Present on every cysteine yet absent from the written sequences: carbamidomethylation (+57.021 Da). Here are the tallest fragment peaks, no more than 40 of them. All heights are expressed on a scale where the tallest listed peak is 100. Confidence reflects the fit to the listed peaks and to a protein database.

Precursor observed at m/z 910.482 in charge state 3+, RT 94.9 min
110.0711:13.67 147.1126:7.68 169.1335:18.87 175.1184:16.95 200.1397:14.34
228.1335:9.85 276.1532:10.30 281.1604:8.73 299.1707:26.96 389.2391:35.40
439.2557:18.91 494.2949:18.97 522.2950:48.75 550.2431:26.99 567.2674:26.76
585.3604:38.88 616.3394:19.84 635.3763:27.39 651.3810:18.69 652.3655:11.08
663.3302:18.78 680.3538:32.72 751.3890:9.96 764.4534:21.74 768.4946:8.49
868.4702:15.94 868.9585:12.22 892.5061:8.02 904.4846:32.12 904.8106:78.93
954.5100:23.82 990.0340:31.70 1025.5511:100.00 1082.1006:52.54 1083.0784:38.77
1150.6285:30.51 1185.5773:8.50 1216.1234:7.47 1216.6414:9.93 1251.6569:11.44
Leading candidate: QVAMHIAATAPLAIRPEEVDAAVAER
Certainty: high, 90%
Calculated monoisotopic mass: 2728.4330 Da
Share of listed intensity explained: 63%
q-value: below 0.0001
Precursor neutral mass: 2728.424 Da
Stretches of unproven order: Q1-V2, T9-A10, P11-R15, P16-D20, A21-E25
Peak assignments: 175.1184 -> y1, 616.3394 -> y6, 1185.5773 -> y11, 868.4702 -> y16^2, 954.5100 -> y18^2, 990.0340 -> y19^2, 1025.5511 -> y20^2, 1082.1006 -> y21^2, 1150.6285 -> y22^2, 1251.6569 -> y24^2, 228.1335 -> b2, 299.1707 -> b3, 567.2674 -> b5, 680.3538 -> b6, 751.3890 -> b7, 281.1604 -> b3-H2O, 550.2431 -> b5-NH3, 663.3302 -> b6-NH3, 200.1397 -> a2, 904.4846 -> precursor-H2O^3, 904.8106 -> precursor-NH3^3, 110.0711 -> imm H

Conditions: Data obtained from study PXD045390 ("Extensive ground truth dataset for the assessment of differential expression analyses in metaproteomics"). Proteins were cut into peptides with trypsin. Note that the data were acquired on Orbitrap Exploris 480 with HCD fragmentation.